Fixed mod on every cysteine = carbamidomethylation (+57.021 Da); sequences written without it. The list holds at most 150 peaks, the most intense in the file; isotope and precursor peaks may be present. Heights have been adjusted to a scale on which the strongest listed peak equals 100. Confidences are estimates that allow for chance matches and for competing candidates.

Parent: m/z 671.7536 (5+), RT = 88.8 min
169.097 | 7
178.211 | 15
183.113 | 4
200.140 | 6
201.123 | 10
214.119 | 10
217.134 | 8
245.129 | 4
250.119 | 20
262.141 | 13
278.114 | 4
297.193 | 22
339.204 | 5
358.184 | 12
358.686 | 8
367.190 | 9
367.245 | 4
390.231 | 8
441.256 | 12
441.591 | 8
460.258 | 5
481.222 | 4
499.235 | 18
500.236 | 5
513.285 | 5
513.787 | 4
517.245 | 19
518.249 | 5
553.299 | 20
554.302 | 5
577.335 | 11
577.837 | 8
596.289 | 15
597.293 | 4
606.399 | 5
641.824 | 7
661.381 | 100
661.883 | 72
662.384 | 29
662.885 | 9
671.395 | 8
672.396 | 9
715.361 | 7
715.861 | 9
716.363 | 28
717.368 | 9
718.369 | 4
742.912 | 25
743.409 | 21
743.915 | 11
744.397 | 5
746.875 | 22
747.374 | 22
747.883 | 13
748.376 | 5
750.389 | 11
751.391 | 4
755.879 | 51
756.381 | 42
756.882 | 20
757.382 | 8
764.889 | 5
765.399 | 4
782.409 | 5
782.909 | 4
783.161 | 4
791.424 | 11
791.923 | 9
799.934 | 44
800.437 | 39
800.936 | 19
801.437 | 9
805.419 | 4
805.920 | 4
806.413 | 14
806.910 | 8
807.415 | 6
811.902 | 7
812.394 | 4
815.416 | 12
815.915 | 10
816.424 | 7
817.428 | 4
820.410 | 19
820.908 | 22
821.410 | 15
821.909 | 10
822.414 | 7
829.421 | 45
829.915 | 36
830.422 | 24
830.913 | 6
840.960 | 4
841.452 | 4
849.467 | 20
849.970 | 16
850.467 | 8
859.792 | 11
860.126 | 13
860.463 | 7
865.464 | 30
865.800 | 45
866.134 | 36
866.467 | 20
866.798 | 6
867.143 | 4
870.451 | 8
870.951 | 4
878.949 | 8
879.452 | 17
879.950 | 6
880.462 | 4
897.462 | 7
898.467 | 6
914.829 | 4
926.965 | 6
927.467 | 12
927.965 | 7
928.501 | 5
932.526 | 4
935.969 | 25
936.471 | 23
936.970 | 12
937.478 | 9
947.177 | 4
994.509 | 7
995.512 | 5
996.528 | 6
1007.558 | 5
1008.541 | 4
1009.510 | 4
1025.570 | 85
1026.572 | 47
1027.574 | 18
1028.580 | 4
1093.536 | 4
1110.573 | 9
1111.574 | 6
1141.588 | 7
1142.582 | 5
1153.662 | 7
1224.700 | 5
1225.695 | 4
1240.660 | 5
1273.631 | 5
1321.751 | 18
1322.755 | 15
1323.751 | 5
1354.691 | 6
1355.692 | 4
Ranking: {"EVKCPFPLRPDNGFVNYPAKPVLYYKDK": "high"}
PTMs: only the fixed ones
Calculated mass: 3353.7271 Da
Intensity explained: 75%
Cleavages seen: 15 of 27
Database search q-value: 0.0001
Precursor neutral mass: 3353.732 Da
Order not shown by the fragments: E1-C4, P5-F6, P7-D11, N12-G13, P21-L23, D27-K28
Ions assigned:
169.097: internal-PA
200.140: internal-AK
201.123: a2
214.119: internal-VN
217.134: internal-PF-CO
245.129: internal-PF
250.119: b4-H2O^2+
262.141: y2
278.114: internal-NY
297.193: internal-PAK
339.204: b3-H2O
367.245: internal-PLR
390.231: y3
441.256: y11^3+
441.591: y11^3+ 13C
460.258: internal-YPAK
499.235: b4-H2O
500.236: b4-H2O 13C
513.285: y8^2+
513.787: y8^2+ 13C
517.245: b4
518.249: b4 13C
553.299: y4
554.302: y4 13C
577.335: y9^2+
577.837: y9^2+ 13C
596.289: b5-H2O
597.293: b5-H2O 13C
606.399: internal-PAKPVL
661.381: y11^2+
661.883: y11^2+ 13C
662.384: y11^2+ 13C2
662.885: y11^2+ 13C3
716.363: y5
717.368: y5 13C
718.369: y5 13C2
742.912: y12^2+
743.409: y12^2+ 13C
743.915: y12^2+ 13C2
746.875: b13-H2O^2+
747.374: b13-H2O^2+ 13C
747.883: b13-H2O^2+ 13C2
755.879: b13^2+
756.381: b13^2+ 13C
756.882: b13^2+ 13C2
757.382: b13^2+ 13C3
791.424: y13-NH3^2+
791.923: y13-NH3^2+ 13C
799.934: y13^2+
800.437: y13^2+ 13C
800.936: y13^2+ 13C2
801.437: y13^2+ 13C3
820.410: b14-H2O^2+
820.908: b14-NH3^2+
821.410: b14-NH3^2+ 13C
821.909: b14-NH3^2+ 13C2
822.414: b14-NH3^2+ 13C3
840.960: y14-NH3^2+
849.467: y14^2+
849.970: y14^2+ 13C
850.467: y14^2+ 13C2
865.464: y22^3+
865.800: y22^3+ 13C
866.134: y22^3+ 13C2
866.467: y22^3+ 13C3
878.949: b15^2+
926.965: b16-H2O^2+
927.467: b16-H2O^2+ 13C
927.965: b16-H2O^2+ 13C2
935.969: b16^2+
936.471: b16^2+ 13C
936.970: b16^2+ 13C2
937.478: b16^2+ 13C3
1007.558: y8-H2O
1008.541: y17^2+
1025.570: y8
1026.572: y8 13C
1027.574: y8 13C2
1028.580: y8 13C3
1110.573: b9-NH3
1111.574: b9-NH3 13C
1153.662: y9
1224.700: y10
1225.695: y10 13C
1240.660: y21-NH3^2+
1321.751: y11
1322.755: y11 13C
1323.751: y11 13C2

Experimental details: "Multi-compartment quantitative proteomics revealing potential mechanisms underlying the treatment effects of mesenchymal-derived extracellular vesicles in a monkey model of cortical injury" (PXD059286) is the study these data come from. The biological source of the sample is Macaca mulatta. Sample conditions: material: depleted plasma; health: cortical injury of primary motor cortex; time: 14 days after injury (before second infusion). Peptides were generated by digestion with trypsin. Instrument: Orbitrap Fusion Lumos (fragmentation by HCD).